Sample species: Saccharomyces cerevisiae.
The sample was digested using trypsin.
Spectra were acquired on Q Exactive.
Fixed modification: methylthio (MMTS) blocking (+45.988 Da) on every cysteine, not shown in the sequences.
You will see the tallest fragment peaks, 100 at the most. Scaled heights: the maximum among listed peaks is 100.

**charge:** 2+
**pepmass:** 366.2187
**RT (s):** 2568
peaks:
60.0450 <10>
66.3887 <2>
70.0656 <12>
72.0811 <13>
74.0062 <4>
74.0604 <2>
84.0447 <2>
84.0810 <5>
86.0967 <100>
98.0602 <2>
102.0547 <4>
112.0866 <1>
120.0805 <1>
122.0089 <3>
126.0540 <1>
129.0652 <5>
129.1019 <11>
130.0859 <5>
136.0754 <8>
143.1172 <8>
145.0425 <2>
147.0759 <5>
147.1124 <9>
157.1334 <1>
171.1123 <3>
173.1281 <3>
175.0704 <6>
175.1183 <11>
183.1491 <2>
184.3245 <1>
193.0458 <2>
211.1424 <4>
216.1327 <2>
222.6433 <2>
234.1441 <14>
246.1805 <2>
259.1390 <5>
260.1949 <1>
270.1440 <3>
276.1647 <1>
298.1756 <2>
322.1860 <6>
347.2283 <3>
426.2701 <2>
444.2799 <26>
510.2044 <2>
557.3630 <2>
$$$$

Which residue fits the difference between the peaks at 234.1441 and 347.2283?
The distance between the peaks is 113.0842, which fits the residue mass of leucine or isoleucine (L/I), 113.0841.

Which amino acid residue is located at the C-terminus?
Lysine (K)

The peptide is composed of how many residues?
The peptide has 7 residues.

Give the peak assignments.
147.1124 y1 +K; 234.1441 y2 +S; 347.2283 y3 +L; 444.2799 y4 +P; 222.6433 y4²⁺; 557.3630 y5 +I; 175.0704 b2 +SS; 129.1019 y1-H2O; 130.0859 y1-NH3; 216.1327 y2-H2O; 426.2701 y4-H2O; 270.1440 b3-H2O; 60.0450 a1; 147.0759 a2; 183.1491 int. IP-CO; 211.1424 int. IP; 298.1756 int. SIP; 70.0656 imm(P); 84.0810 imm(K-NH3); 86.0967 imm(L/I)

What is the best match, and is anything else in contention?
SSIPLSK (confidence 0.98)

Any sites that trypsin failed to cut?
No.

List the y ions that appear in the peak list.
y1, y2, y3, y4 and y5.

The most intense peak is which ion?
m/z 86.0967 is imm(L/I): the immonium ion of leucine or isoleucine.

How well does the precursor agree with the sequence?
The computed m/z is 366.2185; the error is therefore +0.5 ppm.